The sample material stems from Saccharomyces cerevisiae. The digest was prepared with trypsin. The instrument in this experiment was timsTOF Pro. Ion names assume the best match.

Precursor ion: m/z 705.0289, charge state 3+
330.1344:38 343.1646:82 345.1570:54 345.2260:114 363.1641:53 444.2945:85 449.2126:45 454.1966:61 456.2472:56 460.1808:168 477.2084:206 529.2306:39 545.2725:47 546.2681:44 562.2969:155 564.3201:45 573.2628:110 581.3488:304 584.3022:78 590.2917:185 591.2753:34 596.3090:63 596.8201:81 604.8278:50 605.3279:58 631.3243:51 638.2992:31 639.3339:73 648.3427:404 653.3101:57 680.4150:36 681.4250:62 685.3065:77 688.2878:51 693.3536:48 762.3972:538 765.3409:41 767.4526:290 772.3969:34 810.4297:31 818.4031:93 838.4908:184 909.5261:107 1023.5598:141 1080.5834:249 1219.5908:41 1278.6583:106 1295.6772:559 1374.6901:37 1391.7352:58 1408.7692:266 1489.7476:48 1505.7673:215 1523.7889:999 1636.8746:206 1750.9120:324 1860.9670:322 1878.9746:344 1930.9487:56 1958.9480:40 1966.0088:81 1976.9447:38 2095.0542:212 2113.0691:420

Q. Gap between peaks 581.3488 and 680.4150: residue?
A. The gap equals 99.0662 and corresponds to valine (V), which has a residue mass of 99.0684.

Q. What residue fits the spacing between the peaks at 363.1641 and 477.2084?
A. Observed 114.0443, residue mass 114.0429, matched to asparagine (N).

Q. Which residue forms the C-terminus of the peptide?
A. R = arginine.

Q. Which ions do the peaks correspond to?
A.
y3: 345.2260
y4: 444.2945
y5: 581.3488
y6: 680.4150
y7: 767.4526
y8: 838.4908
y9: 909.5261
y10: 1023.5598
y11: 1080.5834
y12++: 604.8278
y13: 1295.6772
y13++: 648.3427
y14: 1408.7692
y15: 1523.7889
y15++: 762.3972
y16: 1636.8746
y17: 1750.9120
y18: 1878.9746
y19: 1966.0088
b3: 363.1641
b4: 477.2084
b5: 590.2917
b7: 818.4031
y5-NH3: 564.3201
y12-NH3++: 596.3090
y13-NH3: 1278.6583
y13-H2O++: 639.3339
y14-NH3: 1391.7352
y15-H2O: 1505.7673
y16-NH3++: 810.4297
y18-H2O: 1860.9670
b3-H2O: 345.1570
b4-NH3: 460.1808
b5-NH3: 573.2628
b6-NH3: 688.2878
a4: 449.2126
a5: 562.2969
precursor: 2113.0691
int(NIDL): 456.2472
y12++ isotope: 605.3279

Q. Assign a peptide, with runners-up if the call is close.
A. FSQNIDLSQGNAASVHVLGR
ID confidence: very high

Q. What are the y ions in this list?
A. y3, y4, y5, y6, y7, y8, y9, y10, y11, y12, y13, y14, y15, y16, y17, y18 and y19.